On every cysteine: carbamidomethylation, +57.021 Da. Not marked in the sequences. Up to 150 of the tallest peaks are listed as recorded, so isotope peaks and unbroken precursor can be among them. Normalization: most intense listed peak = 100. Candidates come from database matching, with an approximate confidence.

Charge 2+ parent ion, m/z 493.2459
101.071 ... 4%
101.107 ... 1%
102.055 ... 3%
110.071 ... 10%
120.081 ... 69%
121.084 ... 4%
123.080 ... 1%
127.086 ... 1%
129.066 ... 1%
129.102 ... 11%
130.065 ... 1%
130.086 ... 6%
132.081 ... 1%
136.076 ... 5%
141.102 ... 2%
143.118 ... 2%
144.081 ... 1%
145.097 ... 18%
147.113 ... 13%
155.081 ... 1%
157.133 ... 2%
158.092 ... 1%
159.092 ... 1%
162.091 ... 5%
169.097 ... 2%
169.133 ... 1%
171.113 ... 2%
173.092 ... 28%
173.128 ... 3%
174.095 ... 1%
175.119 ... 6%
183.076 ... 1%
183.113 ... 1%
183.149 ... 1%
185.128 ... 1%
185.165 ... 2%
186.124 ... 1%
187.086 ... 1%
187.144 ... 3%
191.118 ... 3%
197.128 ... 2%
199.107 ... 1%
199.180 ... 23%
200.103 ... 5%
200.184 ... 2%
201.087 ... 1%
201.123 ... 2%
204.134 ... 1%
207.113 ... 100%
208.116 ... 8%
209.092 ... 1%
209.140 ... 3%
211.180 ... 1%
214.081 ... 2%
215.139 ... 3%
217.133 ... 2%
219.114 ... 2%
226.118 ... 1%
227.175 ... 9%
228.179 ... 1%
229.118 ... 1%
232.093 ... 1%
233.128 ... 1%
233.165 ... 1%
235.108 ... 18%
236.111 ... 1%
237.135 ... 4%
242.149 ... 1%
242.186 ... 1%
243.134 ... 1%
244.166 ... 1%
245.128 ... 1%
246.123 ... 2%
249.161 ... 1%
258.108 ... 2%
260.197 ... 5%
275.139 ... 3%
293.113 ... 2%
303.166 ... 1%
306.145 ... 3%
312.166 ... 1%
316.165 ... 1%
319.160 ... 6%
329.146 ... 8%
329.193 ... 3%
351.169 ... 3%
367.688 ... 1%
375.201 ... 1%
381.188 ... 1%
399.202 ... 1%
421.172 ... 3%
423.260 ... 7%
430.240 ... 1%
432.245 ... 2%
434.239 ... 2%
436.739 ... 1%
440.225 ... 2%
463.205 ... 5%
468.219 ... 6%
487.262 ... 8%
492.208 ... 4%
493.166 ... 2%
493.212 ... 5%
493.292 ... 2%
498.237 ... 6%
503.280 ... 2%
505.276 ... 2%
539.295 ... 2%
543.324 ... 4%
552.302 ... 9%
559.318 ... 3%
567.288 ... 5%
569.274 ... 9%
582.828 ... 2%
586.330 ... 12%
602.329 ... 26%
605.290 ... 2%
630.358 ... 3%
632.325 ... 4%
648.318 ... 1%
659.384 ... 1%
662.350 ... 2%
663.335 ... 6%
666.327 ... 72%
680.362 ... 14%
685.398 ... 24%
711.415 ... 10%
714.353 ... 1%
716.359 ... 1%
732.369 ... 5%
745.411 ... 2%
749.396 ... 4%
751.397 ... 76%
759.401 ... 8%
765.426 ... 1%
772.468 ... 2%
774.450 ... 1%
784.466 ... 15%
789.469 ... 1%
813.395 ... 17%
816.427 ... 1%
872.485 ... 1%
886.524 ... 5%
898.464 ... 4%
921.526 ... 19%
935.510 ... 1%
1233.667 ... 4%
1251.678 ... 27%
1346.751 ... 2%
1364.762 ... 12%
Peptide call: TAFPAFM[Oxidation]GK
Chance of being right: 99%
Alternatives: none close
Elemental formula: C46H68N10O12S | Calculated monoisotopic mass: 984.4739 Da | Share of listed intensity explained: 31% | Bonds covered: 7 of 8 | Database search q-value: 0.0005 | Neutral mass: 984.477 Da
Marked peaks:
* 147.113 = y1
* 204.134 = y2
* 351.169 = y3
* 498.237 = y4
* 569.274 = y5
* 666.327 = y6
* 813.395 = y7
* 173.092 = b2
* 129.102 = y1-18
* 130.086 = y1-17
* 186.124 = y2-18
* 434.239 = y4-64
* 505.276 = y5-64
* 602.329 = y6-64
* 749.396 = y7-64
* 155.081 = b2-18
* 399.202 = b4-18
* 145.097 = a2
* 316.165 = internal-AFP
* 101.107 = imm. K
* 120.081 = imm. F
* 121.084 = imm. F isotope
* 174.095 = b2 isotope

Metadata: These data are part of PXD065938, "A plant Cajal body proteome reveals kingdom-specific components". Taxonomy: Nicotiana benthamiana. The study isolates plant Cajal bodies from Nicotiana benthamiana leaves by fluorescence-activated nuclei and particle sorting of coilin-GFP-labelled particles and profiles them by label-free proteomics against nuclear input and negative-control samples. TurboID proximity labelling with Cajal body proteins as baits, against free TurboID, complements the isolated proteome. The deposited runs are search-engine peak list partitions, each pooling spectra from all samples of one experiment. Protein cleavage by trypsin. Multiply charged fragments may be listed at their singly charged m/z, since the data were charge-deconvoluted.